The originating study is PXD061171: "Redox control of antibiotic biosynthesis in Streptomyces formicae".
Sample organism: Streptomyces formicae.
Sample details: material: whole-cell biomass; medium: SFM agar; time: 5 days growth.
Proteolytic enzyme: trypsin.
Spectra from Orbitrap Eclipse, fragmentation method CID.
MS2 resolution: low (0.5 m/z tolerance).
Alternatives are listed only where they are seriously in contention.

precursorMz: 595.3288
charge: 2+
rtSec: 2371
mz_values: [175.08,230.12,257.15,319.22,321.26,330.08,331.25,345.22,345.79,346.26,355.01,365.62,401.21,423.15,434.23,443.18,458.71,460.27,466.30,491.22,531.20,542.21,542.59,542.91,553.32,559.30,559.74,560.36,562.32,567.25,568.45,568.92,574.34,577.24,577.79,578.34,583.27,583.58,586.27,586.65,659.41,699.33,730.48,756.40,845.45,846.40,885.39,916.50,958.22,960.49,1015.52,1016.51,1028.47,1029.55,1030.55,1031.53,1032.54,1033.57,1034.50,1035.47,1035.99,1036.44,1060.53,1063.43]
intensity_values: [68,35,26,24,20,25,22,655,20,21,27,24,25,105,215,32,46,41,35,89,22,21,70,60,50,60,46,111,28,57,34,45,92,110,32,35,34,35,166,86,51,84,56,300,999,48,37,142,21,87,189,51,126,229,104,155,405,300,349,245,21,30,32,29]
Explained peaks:
y1 +R	175.08
y3 +AV	345.22
y4 +D	460.27
y5 +A	531.20
y7 +PA	699.33
y8 +G	756.40
b1 +[TMTpro]-E	434.23
b2 +G	491.22
b4 +PA	659.41
b5 +A	730.48
b6 +D	845.45
b7 +A	916.50
b8 +V	1015.52
y4-17	443.18
a3	560.36
p-18(2+)	586.27
b6 M+1	846.40
b8 M+1	1016.51
Peptide candidates:
#1 [TMTpro]-EGPAADAVR, probability 0.99
Elemental formula: C44[13C]7H85N13[15N]2O17
Calculated mass: 1188.6423 Da
Intensity explained: 49%
Bonds covered: 7 of 8
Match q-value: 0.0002
From protein: ABC transporter sugar-binding protein (KY5_2552, A0A291Q707)
Protein's organism: Streptomyces formicae
Precursor neutral mass: 1188.643 Da